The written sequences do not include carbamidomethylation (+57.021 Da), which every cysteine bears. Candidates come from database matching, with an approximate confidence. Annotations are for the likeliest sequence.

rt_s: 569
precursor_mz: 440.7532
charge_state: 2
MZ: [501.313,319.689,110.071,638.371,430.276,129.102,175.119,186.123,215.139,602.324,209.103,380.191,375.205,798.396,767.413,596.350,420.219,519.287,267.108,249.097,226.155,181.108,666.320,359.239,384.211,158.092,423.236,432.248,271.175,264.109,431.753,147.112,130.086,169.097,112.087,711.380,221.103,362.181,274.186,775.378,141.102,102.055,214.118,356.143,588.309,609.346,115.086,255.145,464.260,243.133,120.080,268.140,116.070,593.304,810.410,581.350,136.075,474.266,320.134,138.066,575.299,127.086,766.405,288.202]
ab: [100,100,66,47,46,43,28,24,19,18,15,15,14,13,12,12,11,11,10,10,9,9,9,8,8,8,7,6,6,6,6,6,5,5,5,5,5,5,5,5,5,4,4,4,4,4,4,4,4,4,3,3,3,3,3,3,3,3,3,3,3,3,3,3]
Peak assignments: imm(E) = 102.055, imm(H) = 110.071, imm(R-NH3) = 112.087, y1-NH3 = 158.092, y1 = 175.119, internal HA-CO = 181.108, internal HA = 209.103, internal AAA = 214.118, a2 = 215.139, b2 = 243.133, internal EH-H2O = 249.097, internal EH = 267.108, y2-NH3 = 271.175, y2 = 288.202, y6++ = 319.689, y3 = 359.239, b3-H2O = 362.181, y7-H2O++ = 375.205, b3 = 380.191, y7++ = 384.211, y4 = 430.276, y5 = 501.313, b6 = 593.304, y6 = 638.371, y7 = 767.413
Peptide call: LEHAAALR
P(correct): 0.99
Chemical formula: C38H65N13O11 | Calculated mass: 879.4926 Da | Precursor error: -0.9 ppm | Matched intensity: 67% | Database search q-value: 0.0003 | Protein's organism: Homo sapiens

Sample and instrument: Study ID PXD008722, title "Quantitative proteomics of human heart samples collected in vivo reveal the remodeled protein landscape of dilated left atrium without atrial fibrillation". Sample species: Homo sapiens. The sample: material: right atrium biopsy; clinical group: mitral valve regurgitation; fraction: 11. Cleavage enzyme: trypsin. MS2 spectra: HCD, acquired on Q Exactive.